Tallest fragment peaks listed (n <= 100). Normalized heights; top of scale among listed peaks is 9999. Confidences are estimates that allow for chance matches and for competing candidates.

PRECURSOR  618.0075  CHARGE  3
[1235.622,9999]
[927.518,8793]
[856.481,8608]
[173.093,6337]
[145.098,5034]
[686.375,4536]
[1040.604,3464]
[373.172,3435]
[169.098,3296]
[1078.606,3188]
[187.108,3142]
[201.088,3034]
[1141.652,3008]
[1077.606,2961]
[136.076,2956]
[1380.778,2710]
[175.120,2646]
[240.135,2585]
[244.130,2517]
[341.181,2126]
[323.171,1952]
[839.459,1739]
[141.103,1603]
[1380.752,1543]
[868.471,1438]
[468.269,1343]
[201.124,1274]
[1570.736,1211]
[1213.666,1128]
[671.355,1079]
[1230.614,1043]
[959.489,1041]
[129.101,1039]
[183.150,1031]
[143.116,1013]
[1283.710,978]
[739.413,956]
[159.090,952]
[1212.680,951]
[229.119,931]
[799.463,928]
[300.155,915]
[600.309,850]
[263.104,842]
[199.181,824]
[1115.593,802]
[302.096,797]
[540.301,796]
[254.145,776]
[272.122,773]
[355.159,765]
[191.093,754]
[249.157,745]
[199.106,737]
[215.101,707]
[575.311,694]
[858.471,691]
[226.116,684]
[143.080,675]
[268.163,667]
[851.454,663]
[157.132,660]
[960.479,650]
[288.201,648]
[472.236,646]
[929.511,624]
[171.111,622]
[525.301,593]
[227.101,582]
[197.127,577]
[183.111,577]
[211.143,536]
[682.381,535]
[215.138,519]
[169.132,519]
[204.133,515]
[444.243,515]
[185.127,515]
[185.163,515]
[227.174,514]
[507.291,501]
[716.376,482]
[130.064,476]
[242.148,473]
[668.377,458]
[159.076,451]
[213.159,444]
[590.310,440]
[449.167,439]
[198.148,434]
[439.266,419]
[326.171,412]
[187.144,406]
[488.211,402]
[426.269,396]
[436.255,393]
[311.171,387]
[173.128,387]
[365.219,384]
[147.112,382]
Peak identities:
175.12 → y1 +R
468.27 → y4 +GHV
686.38 → y6 +FA
799.46 → y7 +L
856.48 → y8 +G
927.52 → y9 +A
1040.60 → y10 +L
1141.65 → y11 +T
1212.68 → y12 +A
1380.78 → y14 +PA
173.09 → b2 +TA
244.13 → b3 +A
373.17 → b4 +E
839.46 → b18++
682.38 → y14-NH3++
226.12 → b3-H2O
355.16 → b4-H2O
145.10 → a2
141.10 → int(PA-CO)
169.10 → int(PA)
169.13 → int(VP-CO)
187.14 → int(TL-CO)
197.13 → int(VP)
201.09 → int(AE)
201.12 → int(EV-CO)
215.14 → int(TL)
229.12 → int(EV)
240.14 → int(PAA)
242.15 → int(LAG)
300.16 → int(AEV)
326.17 → int(EVP)
341.18 → int(PAAT)
525.30 → int(PAATLA)
Best match: TAAEVPAATLAGLFAGHVR (almost certain, 99%)
PTMs: none
Chemical formula: C83H134N24O24
Precursor error: +0.2 ppm
Explained intensity: 54%
Protein's organism: Streptomyces rimosus
Neutral mass: 1851.001 Da

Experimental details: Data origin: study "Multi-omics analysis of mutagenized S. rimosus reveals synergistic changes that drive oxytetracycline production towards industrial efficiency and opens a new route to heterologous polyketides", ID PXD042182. The biological material was derived from Streptomyces rimosus subsp. rimosus. Experimental condition: material: cells. The digest was prepared with trypsin. Spectrometer: Q Exactive HF. Peaks come from MaxQuant's processed lists, in which most multiply charged fragments are given as 1+.